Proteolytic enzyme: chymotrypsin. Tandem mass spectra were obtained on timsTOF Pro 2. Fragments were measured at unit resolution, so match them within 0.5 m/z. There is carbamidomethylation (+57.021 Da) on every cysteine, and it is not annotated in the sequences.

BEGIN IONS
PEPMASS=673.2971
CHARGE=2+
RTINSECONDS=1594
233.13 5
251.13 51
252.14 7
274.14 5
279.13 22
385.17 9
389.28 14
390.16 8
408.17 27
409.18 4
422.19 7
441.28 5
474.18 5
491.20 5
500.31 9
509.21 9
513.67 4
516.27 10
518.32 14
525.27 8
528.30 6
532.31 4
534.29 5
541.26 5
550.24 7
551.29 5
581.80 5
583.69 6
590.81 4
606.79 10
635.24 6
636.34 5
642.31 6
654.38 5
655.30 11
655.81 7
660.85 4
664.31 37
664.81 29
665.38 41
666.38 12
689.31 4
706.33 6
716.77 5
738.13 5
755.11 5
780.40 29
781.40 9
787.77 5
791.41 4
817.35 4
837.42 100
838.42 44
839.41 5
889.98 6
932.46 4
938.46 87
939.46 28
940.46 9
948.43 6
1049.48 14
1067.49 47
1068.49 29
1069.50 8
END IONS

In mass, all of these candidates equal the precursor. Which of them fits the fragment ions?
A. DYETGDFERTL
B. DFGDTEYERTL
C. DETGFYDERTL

Choice A, DYETGDFERTL. Matches (b and y ions) = 12 for A, 5 for B and 6 for C.

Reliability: 0.99
Annotated peaks:
233.13  y2
389.28  y3
518.32  y4
665.38  y5
780.40  y6
837.42  y7
938.46  y8
1067.49  y9
534.29  y9^2
279.13  b2
408.17  b3
509.21  b4
500.31  y4-H2O
1049.48  y9-H2O
525.27  y9-H2O^2
606.79  y10-H2O^2
491.20  b4-H2O
251.13  a2
664.31  precursor-H2O^2
409.18  b3 iso1
666.38  y5 iso1
781.40  y6 iso1
838.42  y7 iso1
939.46  y8 iso1
1068.49  y9 iso1